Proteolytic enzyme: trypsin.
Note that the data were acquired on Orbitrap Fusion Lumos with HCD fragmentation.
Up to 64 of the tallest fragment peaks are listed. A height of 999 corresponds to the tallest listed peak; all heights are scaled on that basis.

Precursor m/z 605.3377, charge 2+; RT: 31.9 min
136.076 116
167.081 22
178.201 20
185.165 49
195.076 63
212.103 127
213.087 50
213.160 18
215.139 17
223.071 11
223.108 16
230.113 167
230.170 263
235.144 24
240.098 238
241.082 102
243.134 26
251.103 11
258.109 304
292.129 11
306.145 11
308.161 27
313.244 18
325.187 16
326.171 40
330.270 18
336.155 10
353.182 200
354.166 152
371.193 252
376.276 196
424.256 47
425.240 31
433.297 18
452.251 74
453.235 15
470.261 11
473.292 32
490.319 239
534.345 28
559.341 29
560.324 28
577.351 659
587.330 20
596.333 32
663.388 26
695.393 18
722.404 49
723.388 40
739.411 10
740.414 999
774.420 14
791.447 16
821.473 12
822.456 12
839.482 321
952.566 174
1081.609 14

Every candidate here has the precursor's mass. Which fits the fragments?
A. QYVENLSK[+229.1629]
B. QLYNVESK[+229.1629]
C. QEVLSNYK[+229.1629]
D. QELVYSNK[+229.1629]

QELVYSNK[+229.1629], choice D. Compare the matched b and y ions: 3 for A, 2 for B, 6 for C and 10 for D.

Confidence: confident
Ions assigned: 376.28 [y1]; 490.32 [y2]; 577.35 [y3]; 740.41 [y4]; 839.48 [y5]; 952.57 [y6]; 1081.61 [y7]; 258.11 [b2]; 371.19 [b3]; 470.26 [b4]; 473.29 [y2-NH3]; 559.34 [y3-H2O]; 560.32 [y3-NH3]; 722.40 [y4-H2O]; 723.39 [y4-NH3]; 821.47 [y5-H2O]; 822.46 [y5-NH3]; 240.10 [b2-H2O]; 241.08 [b2-NH3]; 353.18 [b3-H2O]; 354.17 [b3-NH3]; 452.25 [b4-H2O]; 453.24 [b4-NH3]; 230.11 [a2]; 596.33 [prec-H2O++]; 185.17 [LV-CO internal]; 213.16 [LV internal]; 215.14 [EL-CO internal]; 223.11 [YS-CO internal]; 243.13 [EL internal]; 251.10 [YS internal]; 136.08 [immonium Y]; 230.17 [whole tag]